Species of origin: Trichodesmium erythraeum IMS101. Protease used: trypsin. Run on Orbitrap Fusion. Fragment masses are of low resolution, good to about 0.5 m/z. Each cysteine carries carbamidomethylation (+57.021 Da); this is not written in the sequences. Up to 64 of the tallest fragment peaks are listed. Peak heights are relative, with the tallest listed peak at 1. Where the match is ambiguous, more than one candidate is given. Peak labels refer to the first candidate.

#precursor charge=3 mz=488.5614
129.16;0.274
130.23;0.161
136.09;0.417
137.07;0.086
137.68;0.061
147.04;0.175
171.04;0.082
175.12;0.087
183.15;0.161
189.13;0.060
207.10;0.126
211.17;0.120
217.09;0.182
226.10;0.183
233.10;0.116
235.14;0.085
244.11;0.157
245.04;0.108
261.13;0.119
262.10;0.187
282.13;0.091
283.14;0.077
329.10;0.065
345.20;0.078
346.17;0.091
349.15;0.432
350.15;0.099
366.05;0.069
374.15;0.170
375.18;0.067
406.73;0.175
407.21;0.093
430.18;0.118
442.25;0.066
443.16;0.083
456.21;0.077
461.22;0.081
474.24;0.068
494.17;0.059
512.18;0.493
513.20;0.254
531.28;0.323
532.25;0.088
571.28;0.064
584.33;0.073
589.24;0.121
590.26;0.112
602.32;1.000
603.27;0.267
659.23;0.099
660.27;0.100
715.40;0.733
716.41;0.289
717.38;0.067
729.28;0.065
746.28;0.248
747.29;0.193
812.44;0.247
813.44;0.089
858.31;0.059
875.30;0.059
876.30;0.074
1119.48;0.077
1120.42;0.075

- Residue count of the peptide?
  12 residues.

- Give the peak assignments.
  129.16 = y(1)-H2O, 136.09 = imm Y, 147.04 = y(1), 175.12 = y(3)^2, 189.13 = a(2), 217.09 = b(2), 244.11 = y(2)-H2O, 262.10 = y(2), 345.20 = b(3), 349.15 = y(3), 350.15 = y(3) 13C, 374.15 = y(6)^2, 442.25 = b(4), 494.17 = y(4)-H2O, 512.18 = y(4), 571.28 = b(5)-H2O, 589.24 = b(5), 659.23 = y(5), 729.28 = y(6)-NH3, 746.28 = y(6), 858.31 = y(7)-NH3, 875.30 = y(7), 1119.48 = y(9)

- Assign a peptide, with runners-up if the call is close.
  TDKPFESFYSDK - 0.99

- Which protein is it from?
  Homoaconitate hydratase family protein (Tery_2728, Q111B2), residues 254 to 265.